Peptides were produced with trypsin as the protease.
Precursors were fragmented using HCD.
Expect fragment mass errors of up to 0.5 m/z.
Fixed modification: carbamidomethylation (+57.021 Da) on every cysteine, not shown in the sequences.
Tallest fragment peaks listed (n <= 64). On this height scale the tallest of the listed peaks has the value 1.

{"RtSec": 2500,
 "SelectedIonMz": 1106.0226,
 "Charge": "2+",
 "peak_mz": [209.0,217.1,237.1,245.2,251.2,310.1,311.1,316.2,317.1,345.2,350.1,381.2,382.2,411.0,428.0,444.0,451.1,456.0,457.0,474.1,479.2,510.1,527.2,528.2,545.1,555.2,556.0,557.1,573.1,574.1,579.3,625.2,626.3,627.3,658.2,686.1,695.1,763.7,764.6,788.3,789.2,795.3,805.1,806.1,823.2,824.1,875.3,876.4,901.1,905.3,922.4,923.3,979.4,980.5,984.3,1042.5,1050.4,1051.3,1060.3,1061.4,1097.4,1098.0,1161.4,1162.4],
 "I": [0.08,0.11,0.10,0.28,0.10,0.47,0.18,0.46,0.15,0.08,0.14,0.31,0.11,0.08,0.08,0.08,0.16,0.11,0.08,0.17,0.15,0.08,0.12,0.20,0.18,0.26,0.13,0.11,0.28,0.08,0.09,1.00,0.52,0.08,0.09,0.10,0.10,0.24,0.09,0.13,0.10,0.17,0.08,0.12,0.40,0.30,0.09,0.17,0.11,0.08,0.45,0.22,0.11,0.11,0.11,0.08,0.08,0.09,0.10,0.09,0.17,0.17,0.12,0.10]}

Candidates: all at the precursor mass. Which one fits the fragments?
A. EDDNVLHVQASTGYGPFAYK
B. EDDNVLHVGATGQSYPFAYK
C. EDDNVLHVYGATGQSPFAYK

Option: B; peptide: EDDNVLHVGATGQSYPFAYK.

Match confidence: 99%
Peak identities: {"y2": 310.1, "y3": 381.2, "y3 13C": 382.2, "b4-H2O": 456.0, "b4": 474.1, "y4-H2O": 510.1, "y4": 528.2, "a5": 545.1, "b5-H2O": 555.2, "b5": 573.1, "b5 13C": 574.1, "y5": 625.2, "y5 13C": 626.3, "a6": 658.2, "y6": 788.3, "a7": 795.3, "b7-H2O": 805.1, "b7": 823.2, "y7": 875.3, "b8-NH3": 905.3, "b8": 922.4, "b8 13C": 923.3, "b9": 979.4, "b10": 1050.4, "y10": 1161.4, "y10 13C": 1162.4}